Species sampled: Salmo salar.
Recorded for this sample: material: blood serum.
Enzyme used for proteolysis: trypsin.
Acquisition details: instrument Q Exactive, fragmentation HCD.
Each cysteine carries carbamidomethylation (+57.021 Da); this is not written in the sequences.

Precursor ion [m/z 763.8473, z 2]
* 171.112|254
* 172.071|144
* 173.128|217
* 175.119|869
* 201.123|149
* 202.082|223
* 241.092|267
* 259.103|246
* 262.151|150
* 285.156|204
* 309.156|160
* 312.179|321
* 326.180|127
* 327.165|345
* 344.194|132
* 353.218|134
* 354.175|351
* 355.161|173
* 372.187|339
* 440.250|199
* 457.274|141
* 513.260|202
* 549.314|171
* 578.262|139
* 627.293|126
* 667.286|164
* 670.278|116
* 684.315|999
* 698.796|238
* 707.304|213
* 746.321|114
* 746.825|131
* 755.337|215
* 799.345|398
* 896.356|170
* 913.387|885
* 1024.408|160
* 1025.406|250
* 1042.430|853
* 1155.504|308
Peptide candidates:
#1 IGNSLENDGNSNHR 99%
PTMs: none | Theoretical neutral mass: 1525.6869 Da | Intensity explained: 83% | Bond coverage: 11 of 13 | Protein match: Uncharacterized protein isoform X1 (LOC106605344, A0A1S3RWS0) | Taxon: Salmo salar | Residues the ladder does not order: N10-N12
Ion assignments: 171.11 is b2, 172.07 is GN internal, 173.13 is SL-CO internal, 175.12 is y1, 201.12 is SL internal, 202.08 is NS internal, 241.09 is GNS-H2O internal, 259.10 is GNS internal, 285.16 is b3, 312.18 is y2, 344.19 is a4, 354.18 is b4-H2O, 355.16 is b4-NH3, 372.19 is b4, 578.26 is y10++, 627.29 is y5, 667.29 is y6-NH3, 670.28 is y12-NH3++, 684.32 is y6, 698.80 is y13-NH3++, 707.30 is y13++, 755.34 is parent-NH3++, 799.35 is y7, 896.36 is y8-NH3, 913.39 is y8, 1024.41 is y9-H2O, 1025.41 is y9-NH3, 1042.43 is y9, 1155.50 is y10